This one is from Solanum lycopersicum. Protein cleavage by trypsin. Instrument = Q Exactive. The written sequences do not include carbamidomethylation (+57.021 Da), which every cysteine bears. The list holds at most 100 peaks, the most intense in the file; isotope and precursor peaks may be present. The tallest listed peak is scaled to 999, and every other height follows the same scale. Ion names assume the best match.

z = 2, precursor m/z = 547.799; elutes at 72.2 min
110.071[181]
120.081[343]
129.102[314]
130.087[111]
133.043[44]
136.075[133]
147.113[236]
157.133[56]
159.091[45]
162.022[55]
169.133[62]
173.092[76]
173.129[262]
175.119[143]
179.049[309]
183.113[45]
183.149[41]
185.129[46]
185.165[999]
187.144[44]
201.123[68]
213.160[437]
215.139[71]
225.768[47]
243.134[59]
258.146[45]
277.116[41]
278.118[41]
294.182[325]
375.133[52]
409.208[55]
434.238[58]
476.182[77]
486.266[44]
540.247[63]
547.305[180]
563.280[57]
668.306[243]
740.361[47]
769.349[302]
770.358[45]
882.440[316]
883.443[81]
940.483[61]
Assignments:
120.081  imm(F)
129.102  y1-H2O
130.087  y1-NH3
147.113  y1
185.165  a2
187.144  internal LT-CO
213.160  b2
215.139  internal LT
294.182  y2
375.133  internal GAMD
409.208  y3
540.247  y4
668.306  y6
769.349  y7
770.358  y7 M+1
882.440  y8
883.443  y8 M+1
Suggested sequence: LVLTGAMDFK
P(correct): 0.99
Competing matches: n/a
Modifications: none
Chemical formula: C50H83N11O14S
Theoretical neutral mass: 1093.5842 Da
Matched intensity: 63%
Backbone bonds with an ion: 7 of 9
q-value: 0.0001
Protein's organism: Solanum lycopersicum
Neutral mass: 1093.583 Da
Residues the ladder does not order: L1-V2, G5-A6